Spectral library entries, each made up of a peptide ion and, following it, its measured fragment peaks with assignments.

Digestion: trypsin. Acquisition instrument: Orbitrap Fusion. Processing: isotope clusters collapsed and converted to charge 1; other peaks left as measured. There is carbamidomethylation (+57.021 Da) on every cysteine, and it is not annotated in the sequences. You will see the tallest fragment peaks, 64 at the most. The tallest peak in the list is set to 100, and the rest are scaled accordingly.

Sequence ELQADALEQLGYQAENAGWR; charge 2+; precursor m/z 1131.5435
101.071 / 10 (imm. Q)
102.766 / 7
107.632 / 7
118.802 / 7
155.070 / 11
175.119 / 9 (y1)
256.039 / 8
288.712 / 8
315.128 / 7 (int QAD)
353.182 / 23 (b3-H2O)
371.191 / 20 (b3)
418.222 / 17 (y3)
557.255 / 9 (b5)
603.301 / 9 (y5)
610.279 / 9 (b6-H2O)
628.292 / 11 (b6)
741.367 / 8 (b7)
803.369 / 18 (y7)
931.433 / 17 (y8)
1094.497 / 14 (y9)
1151.526 / 100 (y10)
1264.592 / 24 (y11)
1334.178 / 8
1392.657 / 18 (y12)
1521.699 / 27 (y13)
1583.154 / 9
1634.810 / 9 (y14)
Conf.: 99%

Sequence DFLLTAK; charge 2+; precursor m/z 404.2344
103.022 / 2
110.071 / 4
115.021 / 4
116.983 / 11
120.081 / 27 (imm. F)
129.102 / 14 (y1-H2O)
130.086 / 10 (y1-NH3)
130.998 / 3
134.027 / 4
134.993 / 17
136.076 / 7
142.032 / 4
143.118 / 5
145.032 / 17
145.061 / 4
147.113 / 17 (y1)
153.004 / 7
158.993 / 4
160.042 / 18
168.914 / 7
172.072 / 3
173.055 / 4
174.004 / 6
175.086 / 4
175.119 / 2
176.020 / 100
177.004 / 21
177.102 / 2
178.053 / 4
192.999 / 8
194.031 / 13
194.118 / 2
199.180 / 3
210.025 / 29
218.151 / 5 (y2)
221.502 / 6
226.021 / 17
227.004 / 10
233.166 / 3
235.108 / 35 (a2)
236.040 / 3
240.134 / 6
242.897 / 9
244.165 / 3
246.181 / 14
248.033 / 4
249.119 / 2
263.103 / 6 (b2)
277.118 / 12
299.062 / 2
319.197 / 6 (y3)
341.219 / 3
357.212 / 5
369.073 / 2
375.224 / 3
390.205 / 2
405.941 / 9
421.992 / 9
432.279 / 8 (y4)
447.742 / 2
522.292 / 20
545.365 / 5 (y5)
692.394 / 4
693.409 / 2
Conf.: 98%

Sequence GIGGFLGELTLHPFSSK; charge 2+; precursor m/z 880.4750
110.071 / 10 (imm. H)
120.081 / 47 (imm. F)
129.104 / 9
136.075 / 11
137.611 / 8
143.118 / 33 (a2)
171.825 / 8
179.049 / 41
187.143 / 14 (int LT-CO)
192.015 / 10
210.025 / 22
215.139 / 10 (int LT)
262.118 / 17 (int GGF)
266.083 / 8
273.160 / 18
279.140 / 16
302.401 / 51
319.136 / 18
321.177 / 9 (y3)
331.676 / 9
375.200 / 9 (int IGGF)
404.229 / 37 (a5)
432.224 / 11 (b5)
565.298 / 100 (y5)
702.351 / 27 (y6)
815.429 / 13 (y7)
916.489 / 11 (y8)
1029.563 / 15 (y9)
1215.619 / 58 (y11)
1328.702 / 25 (y12)
1737.406 / 10
Conf.: 99%